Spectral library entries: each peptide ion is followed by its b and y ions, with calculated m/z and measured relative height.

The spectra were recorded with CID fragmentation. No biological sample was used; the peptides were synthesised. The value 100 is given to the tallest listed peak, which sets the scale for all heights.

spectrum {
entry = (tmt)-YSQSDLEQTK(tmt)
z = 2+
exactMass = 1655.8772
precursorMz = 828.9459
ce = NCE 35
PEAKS
1. (376.276, 17) y1
2. (393.234, 17) b1
3. (477.323, 15) y2
4. (480.266, 9) b2
5. (605.382, 31) y3
6. (608.324, 13) b3
7. (695.356, 9) b4
8. (734.425, 17) y4
9. (810.383, 100) b5
10. (847.509, 73) y5
11. (923.467, 14) b6
12. (962.536, 12) y6
13. (1049.568, 20) y7
14. (1052.510, 39) b7
15. (1177.626, 9) y8
16. (1180.568, 17) b8
17. (1264.658, 38) y9
18. (1281.616, 10) b9
}

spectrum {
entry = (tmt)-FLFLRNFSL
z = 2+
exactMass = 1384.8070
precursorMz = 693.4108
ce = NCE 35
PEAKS
1. (377.239, 21) b1
2. (453.792, 8) b5++
3. (490.323, 7) b2
4. (505.295, 2) y8++
5. (510.813, 6) b6++
6. (584.347, 8) b7++
7. (627.863, 41) b8++
8. (637.391, 100) b3
9. (749.430, 4) y6
10. (750.475, 8) b4
11. (896.499, 9) y7
12. (906.576, 1) b5
13. (1009.583, 42) y8
}

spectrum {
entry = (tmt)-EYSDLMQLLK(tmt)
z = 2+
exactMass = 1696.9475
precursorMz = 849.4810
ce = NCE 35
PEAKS
1. (359.213, 19) b1
2. (376.276, 36) y1
3. (489.360, 26) y2
4. (522.276, 11) b2
5. (602.444, 23) y3
6. (609.308, 8) b3
7. (724.335, 100) b4
8. (730.502, 21) y4
9. (837.419, 18) b5
10. (861.543, 20) y5
11. (968.460, 25) b6
12. (974.627, 68) y6
13. (1089.654, 11) y7
14. (1096.518, 31) b7
15. (1176.686, 19) y8
16. (1209.602, 29) b8
17. (1322.686, 27) b9
18. (1339.749, 21) y9
}

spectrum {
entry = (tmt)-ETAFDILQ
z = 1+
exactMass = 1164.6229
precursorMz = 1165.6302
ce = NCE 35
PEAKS
1. (359.213, 2) b1
2. (460.260, 4) b2
3. (531.298, 7) b3
4. (678.366, 10) b4
5. (793.393, 100) b5
6. (906.477, 72) b6
7. (1019.561, 94) b7
}

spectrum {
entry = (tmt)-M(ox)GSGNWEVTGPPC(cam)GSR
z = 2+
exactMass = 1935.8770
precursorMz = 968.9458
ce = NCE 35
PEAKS
1. (319.172, 3) y3
2. (377.206, 13) b1
3. (416.193, 3) y8++
4. (434.227, 3) b2
5. (479.203, 4) y4
6. (521.259, 6) b3
7. (576.256, 15) y5
8. (578.281, 6) b4
9. (623.288, 1) y11++
10. (673.309, 87) y6
11. (680.309, 3) y12++
12. (692.323, 16) b5
13. (708.820, 3) y13++
14. (730.330, 100) y7
15. (752.336, 3) y14++
16. (780.847, 3) y15++
17. (831.378, 98) y8
18. (878.403, 46) b6
19. (930.446, 93) y9
20. (1007.445, 55) b7
21. (1059.489, 46) y10
22. (1106.514, 51) b8
23. (1207.562, 34) b9
24. (1245.568, 34) y11
25. (1264.583, 37) b10
26. (1359.611, 9) y12
27. (1361.636, 4) b11
28. (1416.632, 27) y13
29. (1458.688, 1) b12
30. (1503.665, 12) y14
31. (1560.686, 49) y15
32. (1618.719, 3) b13
33. (1675.741, 3) b14
34. (1762.773, 9) b15
}

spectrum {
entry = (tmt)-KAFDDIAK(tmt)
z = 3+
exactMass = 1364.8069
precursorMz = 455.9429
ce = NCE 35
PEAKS
1. (280.702, 3) y3++
2. (338.216, 2) y4++
3. (346.202, 2) b4++
4. (376.276, 34) y1
5. (395.729, 2) y5++
6. (403.716, 10) b5++
7. (429.302, 6) b2
8. (447.313, 100) y2
9. (460.258, 23) b6++
10. (495.777, 41) b7++
11. (560.397, 3) y3
12. (576.371, 2) b3
13. (691.398, 4) b4
14. (806.425, 8) b5
}

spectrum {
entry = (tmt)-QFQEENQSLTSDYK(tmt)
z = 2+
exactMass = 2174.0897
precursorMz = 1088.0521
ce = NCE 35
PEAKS
1. (358.229, 9) b1
2. (376.276, 16) y1
3. (505.297, 13) b2
4. (521.785, 4) y7++
5. (539.339, 100) y2
6. (633.356, 15) b3
7. (654.366, 12) y3
8. (741.398, 12) y4
9. (762.398, 36) b4
10. (771.878, 3) y11++
11. (842.446, 30) y5
12. (891.441, 33) b5
13. (909.441, 1) y13++
14. (955.530, 33) y6
15. (1005.484, 27) b6
16. (1042.562, 42) y7
17. (1133.542, 27) b7
18. (1170.620, 9) y8
19. (1220.574, 10) b8
20. (1284.663, 28) y9
21. (1333.659, 10) b9
22. (1413.706, 12) y10
23. (1434.706, 10) b10
24. (1521.738, 1) b11
25. (1542.749, 10) y11
26. (1636.765, 61) b12
27. (1670.807, 4) y12
28. (1799.828, 12) b13
29. (1817.875, 10) y13
}